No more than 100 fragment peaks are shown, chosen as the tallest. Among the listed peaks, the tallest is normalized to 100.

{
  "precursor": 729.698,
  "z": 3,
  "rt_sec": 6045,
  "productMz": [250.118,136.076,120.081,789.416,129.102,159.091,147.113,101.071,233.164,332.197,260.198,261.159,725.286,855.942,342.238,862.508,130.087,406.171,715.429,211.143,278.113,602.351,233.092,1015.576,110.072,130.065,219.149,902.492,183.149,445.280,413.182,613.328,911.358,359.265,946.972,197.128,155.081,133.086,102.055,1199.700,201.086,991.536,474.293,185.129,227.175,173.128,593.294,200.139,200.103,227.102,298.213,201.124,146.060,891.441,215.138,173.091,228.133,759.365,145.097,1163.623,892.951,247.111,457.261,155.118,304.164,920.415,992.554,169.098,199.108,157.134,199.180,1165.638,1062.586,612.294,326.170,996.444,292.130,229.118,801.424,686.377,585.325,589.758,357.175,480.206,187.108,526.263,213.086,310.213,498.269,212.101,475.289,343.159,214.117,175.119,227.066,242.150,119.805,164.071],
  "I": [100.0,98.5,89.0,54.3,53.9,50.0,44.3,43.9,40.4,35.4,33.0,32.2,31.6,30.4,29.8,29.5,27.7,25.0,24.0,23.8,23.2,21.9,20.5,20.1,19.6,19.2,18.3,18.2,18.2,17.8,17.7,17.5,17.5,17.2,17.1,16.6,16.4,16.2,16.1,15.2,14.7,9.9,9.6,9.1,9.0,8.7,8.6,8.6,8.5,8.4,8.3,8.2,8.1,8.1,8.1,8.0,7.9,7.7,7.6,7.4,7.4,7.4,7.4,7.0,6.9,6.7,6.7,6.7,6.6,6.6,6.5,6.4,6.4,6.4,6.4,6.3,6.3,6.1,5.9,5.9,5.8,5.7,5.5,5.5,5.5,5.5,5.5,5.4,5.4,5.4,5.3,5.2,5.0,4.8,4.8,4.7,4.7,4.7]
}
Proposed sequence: NYQAPEWLTAEFLQDVLK with a sodium ion in place of a proton (+21.982 Da); the site is not settled
Est. probability: 90%
Observed mass: 2186.072 Da
Interpreted peaks: y1 +K 147.113; y2 +L 260.198; y3 +V 359.265; y4 +D 474.293; y5 +Q 602.351; y6 +L 715.429; y7 +F 862.508; y8 +E 991.536; y9 +A 1062.586; y10 +T 1163.623; y14^2+ 855.942; y15^2+ +A 891.441; b2 +NY 278.113; b3 +Q 406.171; b6 +APE[Cation:Na] 725.286; b7 +W 911.358; y1-18 129.102; y1-17 130.087; y3-17 342.238; y4-17 457.261; y5-17 585.325; y16-17^2+ 946.972; a2 250.118; internal TA-28 145.097; internal TA-18 155.081; internal AP 169.098; internal TA 173.091; internal LT-18 197.128; internal QA 200.103; internal AE 201.086; internal LT 215.138; internal FL-28 233.164; internal LQ 242.150; internal FL 261.159; internal YQ 292.130; internal QDV 343.159; internal LQD 357.175; immonium Q 101.071; immonium E 102.055; immonium F 120.081; immonium Y 136.076; immonium W 159.091

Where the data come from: The biological material was derived from Drosophila melanogaster. The enzyme used for digestion was trypsin. Mass spectrometer Q Exactive, fragmentation HCD.